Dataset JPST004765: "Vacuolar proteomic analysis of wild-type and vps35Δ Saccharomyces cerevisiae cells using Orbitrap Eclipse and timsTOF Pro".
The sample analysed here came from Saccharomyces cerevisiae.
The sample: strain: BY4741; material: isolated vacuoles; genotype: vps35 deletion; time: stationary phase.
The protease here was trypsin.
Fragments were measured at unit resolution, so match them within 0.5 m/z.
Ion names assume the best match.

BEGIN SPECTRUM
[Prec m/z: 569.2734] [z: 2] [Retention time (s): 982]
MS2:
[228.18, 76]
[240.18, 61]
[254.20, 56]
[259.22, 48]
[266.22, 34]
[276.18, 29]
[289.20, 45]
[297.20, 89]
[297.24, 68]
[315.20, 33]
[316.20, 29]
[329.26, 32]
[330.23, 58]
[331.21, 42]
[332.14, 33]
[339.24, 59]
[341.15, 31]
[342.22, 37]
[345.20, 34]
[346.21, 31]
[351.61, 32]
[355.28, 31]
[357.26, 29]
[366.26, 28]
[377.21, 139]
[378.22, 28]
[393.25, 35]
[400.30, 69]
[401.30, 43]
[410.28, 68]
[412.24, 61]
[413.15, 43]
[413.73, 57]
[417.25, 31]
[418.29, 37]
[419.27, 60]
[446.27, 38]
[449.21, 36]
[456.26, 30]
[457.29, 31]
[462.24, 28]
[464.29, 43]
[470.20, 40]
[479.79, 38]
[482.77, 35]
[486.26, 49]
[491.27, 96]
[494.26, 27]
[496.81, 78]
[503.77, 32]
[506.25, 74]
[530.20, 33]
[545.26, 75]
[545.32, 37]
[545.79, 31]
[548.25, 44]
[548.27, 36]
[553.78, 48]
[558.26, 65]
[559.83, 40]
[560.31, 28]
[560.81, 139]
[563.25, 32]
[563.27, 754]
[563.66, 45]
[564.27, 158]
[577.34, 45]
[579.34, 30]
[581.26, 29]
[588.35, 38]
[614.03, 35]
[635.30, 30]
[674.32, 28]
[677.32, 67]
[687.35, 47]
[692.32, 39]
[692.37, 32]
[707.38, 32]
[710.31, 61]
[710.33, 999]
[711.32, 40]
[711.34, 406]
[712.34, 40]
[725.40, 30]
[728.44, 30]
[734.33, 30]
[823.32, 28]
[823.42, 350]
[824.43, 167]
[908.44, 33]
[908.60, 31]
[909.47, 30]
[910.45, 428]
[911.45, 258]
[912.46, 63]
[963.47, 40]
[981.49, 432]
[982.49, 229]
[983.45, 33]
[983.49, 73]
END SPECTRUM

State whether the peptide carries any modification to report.
No, none.

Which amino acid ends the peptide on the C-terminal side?
Lysine, K.

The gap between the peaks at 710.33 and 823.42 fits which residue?
Measured gap 113.09 versus residue mass 113.08: a match to leucine or isoleucine (L/I).

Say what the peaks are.
228.18 = b3, 297.20 = b4-H2O, 315.20 = b4, 377.21 = y3, 378.22 = y3 13C, 410.28 = b5-H2O, 491.27 = y9 2+, 506.25 = y4, 545.26 = y5-H2O, 563.27 = y5, 692.32 = y6-H2O, 710.33 = y6, 711.32 = y6 13C, 823.42 = y7, 824.43 = y7 13C, 910.45 = y8, 911.45 = y8 13C, 981.49 = y9, 982.49 = y9 13C

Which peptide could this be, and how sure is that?
GVASLFGEDDK
ID confidence: almost certain

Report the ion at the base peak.
The peak at m/z 710.33 is y6: the last 6 residues (FGEDDK), charge 1+.

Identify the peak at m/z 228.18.
Peak at m/z 228.18, assigned b3: the first 3 residues (GVA), charge 1+.